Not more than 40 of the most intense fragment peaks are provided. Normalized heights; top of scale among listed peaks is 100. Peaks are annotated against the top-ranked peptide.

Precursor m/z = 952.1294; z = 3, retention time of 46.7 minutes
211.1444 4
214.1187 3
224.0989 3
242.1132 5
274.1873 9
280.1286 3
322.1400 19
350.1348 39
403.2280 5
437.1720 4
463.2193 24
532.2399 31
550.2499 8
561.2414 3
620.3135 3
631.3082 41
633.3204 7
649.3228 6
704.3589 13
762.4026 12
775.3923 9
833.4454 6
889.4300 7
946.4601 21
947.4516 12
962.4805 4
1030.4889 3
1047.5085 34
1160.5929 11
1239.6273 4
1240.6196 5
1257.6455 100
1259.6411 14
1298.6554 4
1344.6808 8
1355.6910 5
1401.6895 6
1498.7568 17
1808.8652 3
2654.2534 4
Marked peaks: 211.1444 int(PL); 242.1132 int(SGP); 274.1873 y2; 322.1400 a2; 350.1348 b2; 403.2280 y3; 463.2193 b3; 532.2399 b4-H2O; 550.2499 b4; 620.3135 y12-H2O²⁺; 631.3082 b5-H2O; 633.3204 y5; 649.3228 b5; 704.3589 y6; 762.4026 b6; 775.3923 y7; 833.4454 b7; 889.4300 y8; 946.4601 y9; 962.4805 b8; 1030.4889 y10-NH3; 1047.5085 y10; 1160.5929 y11; 1239.6273 y12-H2O; 1240.6196 y12-NH3; 1257.6455 y12; 1344.6808 y13; 1401.6895 y14; 1498.7568 y15
Possible peptides:
1. [Carbamidomethyl]-YEISVIAEYSSGPGSPLTGNAATEEVR [75%]
2. something unlisted [25%]

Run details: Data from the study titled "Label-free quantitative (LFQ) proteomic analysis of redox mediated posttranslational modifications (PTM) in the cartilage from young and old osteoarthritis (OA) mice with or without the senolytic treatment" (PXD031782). Sample origin: Mus musculus. Sample conditions: strain: C57BL/6; material: knee joint cartilage; health: osteoarthritis (anterior cruciate ligament transection). The digesting enzyme was trypsin. Measurements were performed with Q Exactive HF as the instrument.